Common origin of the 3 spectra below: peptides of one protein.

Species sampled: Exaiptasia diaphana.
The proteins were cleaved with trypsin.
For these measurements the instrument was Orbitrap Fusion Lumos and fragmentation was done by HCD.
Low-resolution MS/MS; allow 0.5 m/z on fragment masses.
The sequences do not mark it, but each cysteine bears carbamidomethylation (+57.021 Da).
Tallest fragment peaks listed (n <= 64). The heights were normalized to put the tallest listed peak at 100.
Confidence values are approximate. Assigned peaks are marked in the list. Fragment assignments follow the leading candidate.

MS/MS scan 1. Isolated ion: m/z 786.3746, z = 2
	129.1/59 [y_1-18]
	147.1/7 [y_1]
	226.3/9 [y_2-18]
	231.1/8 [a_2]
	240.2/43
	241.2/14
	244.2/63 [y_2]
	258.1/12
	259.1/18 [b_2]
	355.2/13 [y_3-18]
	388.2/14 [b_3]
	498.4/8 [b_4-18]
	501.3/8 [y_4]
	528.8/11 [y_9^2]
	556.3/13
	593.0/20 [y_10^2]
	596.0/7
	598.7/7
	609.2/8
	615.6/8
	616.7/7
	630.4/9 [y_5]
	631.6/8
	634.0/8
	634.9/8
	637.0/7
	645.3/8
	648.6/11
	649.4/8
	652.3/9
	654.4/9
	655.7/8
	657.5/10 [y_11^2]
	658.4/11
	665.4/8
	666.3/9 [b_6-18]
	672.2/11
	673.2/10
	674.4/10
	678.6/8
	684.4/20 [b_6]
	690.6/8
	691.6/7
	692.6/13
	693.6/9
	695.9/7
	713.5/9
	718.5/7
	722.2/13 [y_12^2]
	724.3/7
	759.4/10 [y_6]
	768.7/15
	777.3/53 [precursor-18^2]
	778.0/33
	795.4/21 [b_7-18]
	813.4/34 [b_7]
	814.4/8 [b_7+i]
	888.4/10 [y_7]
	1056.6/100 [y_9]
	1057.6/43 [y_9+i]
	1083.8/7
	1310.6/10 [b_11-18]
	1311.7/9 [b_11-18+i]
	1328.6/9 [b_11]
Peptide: EEEKPAEEEKEPK - 99%

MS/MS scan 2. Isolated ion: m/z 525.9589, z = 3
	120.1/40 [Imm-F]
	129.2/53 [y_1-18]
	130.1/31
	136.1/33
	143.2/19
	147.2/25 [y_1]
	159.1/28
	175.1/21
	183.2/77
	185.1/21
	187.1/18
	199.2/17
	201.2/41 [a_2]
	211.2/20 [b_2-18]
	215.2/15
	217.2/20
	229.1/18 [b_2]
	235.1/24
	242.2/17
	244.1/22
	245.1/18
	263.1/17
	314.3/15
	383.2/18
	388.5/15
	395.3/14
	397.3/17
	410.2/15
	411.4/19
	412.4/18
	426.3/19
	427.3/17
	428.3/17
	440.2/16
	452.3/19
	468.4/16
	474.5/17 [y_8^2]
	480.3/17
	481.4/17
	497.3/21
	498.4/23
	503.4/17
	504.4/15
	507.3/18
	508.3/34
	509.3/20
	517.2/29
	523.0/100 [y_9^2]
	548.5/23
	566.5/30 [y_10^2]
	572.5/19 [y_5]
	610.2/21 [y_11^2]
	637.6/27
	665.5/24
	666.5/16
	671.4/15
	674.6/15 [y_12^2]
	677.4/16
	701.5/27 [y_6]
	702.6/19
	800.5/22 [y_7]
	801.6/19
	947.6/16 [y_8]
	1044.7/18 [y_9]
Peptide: EVESSPFVEALLKK - 99%

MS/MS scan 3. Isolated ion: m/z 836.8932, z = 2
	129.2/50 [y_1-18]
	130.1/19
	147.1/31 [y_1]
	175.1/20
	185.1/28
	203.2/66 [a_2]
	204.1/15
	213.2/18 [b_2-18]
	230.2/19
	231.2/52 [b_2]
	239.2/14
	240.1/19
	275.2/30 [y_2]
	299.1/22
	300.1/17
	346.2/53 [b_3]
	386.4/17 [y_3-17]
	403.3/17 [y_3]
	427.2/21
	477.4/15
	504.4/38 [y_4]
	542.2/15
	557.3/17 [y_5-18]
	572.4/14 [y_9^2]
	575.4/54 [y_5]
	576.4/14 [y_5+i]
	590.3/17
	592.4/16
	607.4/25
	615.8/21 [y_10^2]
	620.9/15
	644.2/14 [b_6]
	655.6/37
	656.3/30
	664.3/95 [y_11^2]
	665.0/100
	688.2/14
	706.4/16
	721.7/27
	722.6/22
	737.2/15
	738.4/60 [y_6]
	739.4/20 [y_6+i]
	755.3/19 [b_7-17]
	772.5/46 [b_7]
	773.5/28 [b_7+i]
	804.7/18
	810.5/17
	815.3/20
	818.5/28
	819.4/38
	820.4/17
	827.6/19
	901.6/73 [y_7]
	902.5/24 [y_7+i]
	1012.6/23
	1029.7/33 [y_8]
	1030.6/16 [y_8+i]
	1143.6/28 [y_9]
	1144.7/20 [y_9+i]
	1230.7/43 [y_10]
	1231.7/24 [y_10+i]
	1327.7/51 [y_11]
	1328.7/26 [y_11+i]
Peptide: TEDPSNQYYATQKK - 99%

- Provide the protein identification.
  Histidine kinase/HSP90-like ATPase domain-containing protein (A0A913XNS9).

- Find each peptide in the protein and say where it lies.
  EVESSPFVEALLKK (592-605), TEDPSNQYYATQKK (715-728), EEEKPAEEEKEPK (829-841).

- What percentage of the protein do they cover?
  Out of 872 residues, 41; that is 5%.